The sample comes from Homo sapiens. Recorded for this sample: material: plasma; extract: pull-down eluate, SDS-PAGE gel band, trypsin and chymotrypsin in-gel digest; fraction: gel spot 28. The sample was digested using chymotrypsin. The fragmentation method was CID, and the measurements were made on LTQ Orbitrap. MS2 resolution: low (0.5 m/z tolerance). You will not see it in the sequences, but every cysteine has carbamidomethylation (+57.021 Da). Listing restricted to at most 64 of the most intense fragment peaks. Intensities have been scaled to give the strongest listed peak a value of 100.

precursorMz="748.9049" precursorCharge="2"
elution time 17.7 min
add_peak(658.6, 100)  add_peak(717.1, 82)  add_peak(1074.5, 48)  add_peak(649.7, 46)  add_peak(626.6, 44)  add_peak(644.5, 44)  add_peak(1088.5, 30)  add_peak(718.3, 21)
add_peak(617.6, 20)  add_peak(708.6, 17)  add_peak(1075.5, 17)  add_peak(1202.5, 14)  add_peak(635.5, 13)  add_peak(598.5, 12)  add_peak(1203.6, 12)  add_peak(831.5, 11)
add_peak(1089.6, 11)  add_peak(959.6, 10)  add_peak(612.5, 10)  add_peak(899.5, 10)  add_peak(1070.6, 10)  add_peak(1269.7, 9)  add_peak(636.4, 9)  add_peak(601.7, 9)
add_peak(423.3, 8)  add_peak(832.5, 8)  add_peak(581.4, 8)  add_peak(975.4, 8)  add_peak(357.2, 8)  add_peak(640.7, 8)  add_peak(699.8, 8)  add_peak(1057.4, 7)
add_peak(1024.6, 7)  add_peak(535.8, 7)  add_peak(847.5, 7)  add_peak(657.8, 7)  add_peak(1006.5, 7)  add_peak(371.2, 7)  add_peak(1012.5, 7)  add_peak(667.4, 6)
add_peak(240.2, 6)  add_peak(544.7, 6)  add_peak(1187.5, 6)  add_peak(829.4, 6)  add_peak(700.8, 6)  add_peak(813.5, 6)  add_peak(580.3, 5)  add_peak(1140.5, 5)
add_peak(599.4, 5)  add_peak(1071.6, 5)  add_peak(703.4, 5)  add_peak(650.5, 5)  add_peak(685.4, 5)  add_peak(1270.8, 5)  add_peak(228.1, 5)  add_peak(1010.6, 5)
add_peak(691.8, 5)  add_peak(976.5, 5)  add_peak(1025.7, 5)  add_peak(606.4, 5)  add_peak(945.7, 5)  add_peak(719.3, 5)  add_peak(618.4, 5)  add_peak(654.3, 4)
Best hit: NIEKISM[+15.9949]LEKIY [almost certain]
Calculated mass: 1495.7956 Da | Share of listed intensity explained: 43% | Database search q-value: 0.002 | From protein: Prothrombin (F2, P00734) | Protein's organism: Homo sapiens | Neutral mass: 1495.795 Da | Cleavage: one end was not made by the enzyme | Order not shown by the fragments: N1-I2, M7-E9
Interpreted peaks: 228.1 (b2); 357.2 (b3); 423.3 (y3); 580.3 (b5-H2O); 581.4 (b5-NH3); 598.5 (b5); 599.4 (b5 13C); 601.7 (b10++); 626.6 (y10-H2O++); 635.5 (y10++); 658.6 (b11++); 667.4 (b6-H2O); 685.4 (b6); 899.5 (y7); 1012.5 (y8); 1057.4 (b9-NH3); 1074.5 (b9); 1075.5 (b9 13C); 1140.5 (y9); 1202.5 (b10); 1203.6 (b10 13C); 1269.7 (y10); 1270.8 (y10 13C)